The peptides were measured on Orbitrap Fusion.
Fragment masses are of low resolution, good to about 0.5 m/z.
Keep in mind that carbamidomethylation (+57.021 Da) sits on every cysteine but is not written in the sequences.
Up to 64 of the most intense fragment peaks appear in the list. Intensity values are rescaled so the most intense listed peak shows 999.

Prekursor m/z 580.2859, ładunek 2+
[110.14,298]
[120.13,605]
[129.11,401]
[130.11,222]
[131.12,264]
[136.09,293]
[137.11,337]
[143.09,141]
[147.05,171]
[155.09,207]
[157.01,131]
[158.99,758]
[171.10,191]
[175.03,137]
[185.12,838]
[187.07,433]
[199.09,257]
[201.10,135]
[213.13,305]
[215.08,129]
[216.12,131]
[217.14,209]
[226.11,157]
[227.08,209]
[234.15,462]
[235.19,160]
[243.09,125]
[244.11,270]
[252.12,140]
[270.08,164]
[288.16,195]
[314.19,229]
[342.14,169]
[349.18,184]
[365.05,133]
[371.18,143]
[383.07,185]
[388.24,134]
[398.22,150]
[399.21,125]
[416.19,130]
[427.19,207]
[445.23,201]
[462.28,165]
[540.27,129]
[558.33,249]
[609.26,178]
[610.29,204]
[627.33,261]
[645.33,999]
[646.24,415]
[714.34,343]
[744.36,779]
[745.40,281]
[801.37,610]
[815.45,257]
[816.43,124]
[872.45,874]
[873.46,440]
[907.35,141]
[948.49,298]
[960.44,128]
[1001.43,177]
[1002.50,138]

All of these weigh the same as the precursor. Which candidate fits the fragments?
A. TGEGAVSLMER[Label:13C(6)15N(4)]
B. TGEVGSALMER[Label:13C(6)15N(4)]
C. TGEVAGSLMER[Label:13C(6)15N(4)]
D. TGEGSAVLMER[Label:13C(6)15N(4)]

A, TGEGAVSLMER[Label:13C(6)15N(4)]. Per candidate, the matched b and y ions number 12 for A, 8 for B, 9 for C and 10 for D.

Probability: 0.99
Explained peaks: 645.33 y5 | 872.45 y8 | 185.12 y1 | 744.36 y6 | 158.99 b2 | 873.46 y8 13C | 646.24 y5 13C | 745.40 y6 13C | 131.12 a2 | 627.33 y5-H2O | 815.45 y7 | 558.33 y4 | 314.19 y2 | 427.19 y3-H2O | 445.23 y3 | 288.16 b3 | 1001.43 y9 | 270.08 b3-H2O | 398.22 b5-H2O | 1002.50 y9 13C | 416.19 b5 | 540.27 y4-H2O | 816.43 y7 13C